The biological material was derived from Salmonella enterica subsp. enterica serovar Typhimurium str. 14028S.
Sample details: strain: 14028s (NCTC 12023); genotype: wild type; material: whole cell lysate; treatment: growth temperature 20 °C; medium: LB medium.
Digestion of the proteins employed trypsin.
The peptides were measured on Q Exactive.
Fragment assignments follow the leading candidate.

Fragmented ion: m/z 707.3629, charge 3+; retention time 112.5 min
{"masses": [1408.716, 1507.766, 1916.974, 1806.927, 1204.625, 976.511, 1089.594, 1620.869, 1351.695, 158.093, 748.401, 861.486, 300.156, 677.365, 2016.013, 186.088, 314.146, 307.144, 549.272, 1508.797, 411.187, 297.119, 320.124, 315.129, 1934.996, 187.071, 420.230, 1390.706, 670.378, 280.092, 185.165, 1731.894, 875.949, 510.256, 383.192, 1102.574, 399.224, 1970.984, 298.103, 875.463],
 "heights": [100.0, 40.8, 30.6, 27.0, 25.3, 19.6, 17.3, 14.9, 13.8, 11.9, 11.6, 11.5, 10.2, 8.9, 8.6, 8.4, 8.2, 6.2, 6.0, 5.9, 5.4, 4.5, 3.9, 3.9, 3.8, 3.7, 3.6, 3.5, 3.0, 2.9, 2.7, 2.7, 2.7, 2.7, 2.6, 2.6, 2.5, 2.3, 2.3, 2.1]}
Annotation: 307.144 [y2 +C(cam)K], 420.230 [y3 +L], 549.272 [y4 +E], 677.365 [y5 +K], 748.401 [y6 +A], 861.486 [y7 +L], 976.511 [y8 +D], 1089.594 [y9 +I], 1204.625 [y10 +D], 1351.695 [y11 +F], 1408.716 [y12 +G], 1620.869 [y14 +LV], 875.463 [y15++ +E], 1806.927 [y16 +G], 1934.996 [y17 +Q], 186.088 [b2 +NA], 314.146 [b3 +Q], 1390.706 [y12-H2O], 1731.894 [y15-H2O], 1916.974 [y17-H2O], 297.119 [b3-NH3], 158.093 [a2], 187.071 [GE internal], 300.156 [GEL internal], 315.129 [QGE internal], 320.124 [GFD internal], 399.224 [GELV internal]
Interpretation: NAQGELVGFDIDLAKELC(cam)K
Probability: 0.99
Modifications: carbamidomethylation on C18
Elemental formula: C92H150N24O31S
Calculated monoisotopic mass: 2119.0620 Da
Intensity explained: 81%
Bonds covered: 15 of 18
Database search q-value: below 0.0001
Precursor neutral mass: 2119.067 Da
Order taken from the database: N1-A2, L6-V7, C18-K19